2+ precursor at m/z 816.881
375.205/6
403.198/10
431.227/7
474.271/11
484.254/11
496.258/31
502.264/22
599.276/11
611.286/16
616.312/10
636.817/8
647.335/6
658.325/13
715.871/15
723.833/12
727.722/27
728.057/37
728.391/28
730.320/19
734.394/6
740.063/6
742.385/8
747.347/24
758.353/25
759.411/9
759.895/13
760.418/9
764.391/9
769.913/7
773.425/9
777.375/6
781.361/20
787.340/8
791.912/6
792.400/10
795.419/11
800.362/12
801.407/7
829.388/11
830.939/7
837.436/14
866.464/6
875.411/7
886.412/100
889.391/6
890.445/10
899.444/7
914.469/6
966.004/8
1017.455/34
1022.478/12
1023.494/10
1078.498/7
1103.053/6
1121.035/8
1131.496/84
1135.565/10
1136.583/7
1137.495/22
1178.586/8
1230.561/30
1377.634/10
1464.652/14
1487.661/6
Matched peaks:
496.258 y4
611.286 y5 +D
758.353 y6 +F
829.388 y7 +A
886.412 y8 +G
1017.455 y9 +M
1131.496 y10 +N
1230.561 y11 +V
1377.634 y12 +F
1464.652 y13 +S
781.361 y14^2 +P
403.198 b4
502.264 b5 +V
616.312 b6 +N
747.347 b7 +M
875.411 b9 +GA
1022.478 b10 +F
1137.495 b11 +D
723.833 y13-18^2
484.254 b5-18
599.276 b6-17
730.320 b7-17
787.340 b8-17
375.205 a4
474.271 a5
431.227 internal PSFV
Possible identities: {"APSFVNMGAFDFMAK": "firm"}
PTMs: none
Monoisotopic mass: 1631.7476 Da
Matched intensity: 59%
Bonds covered: 11 of 14
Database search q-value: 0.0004
Measured neutral mass: 1631.747 Da
Order not shown by the fragments: F12-K15

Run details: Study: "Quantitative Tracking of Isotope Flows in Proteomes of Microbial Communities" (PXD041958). The study develops a proteomic stable isotope probing method that identifies and quantifies 15N incorporation into thousands of proteins from microbial community samples. It was validated with acid mine drainage biofilm standards of known 15N enrichment and then used to follow 15N flow from established into regrowing biofilms over time. These runs are repeat injections of one dynamic SIP sample at the first time point. Sample details: organism: acid mine drainage microbial community; material: biofilm; time: time point 0; setting: laboratory bioreactor, 40 °C, aerobic. The proteins had been digested by trypsin. Fragmentation: CID; instrument: LTQ Orbitrap Velos.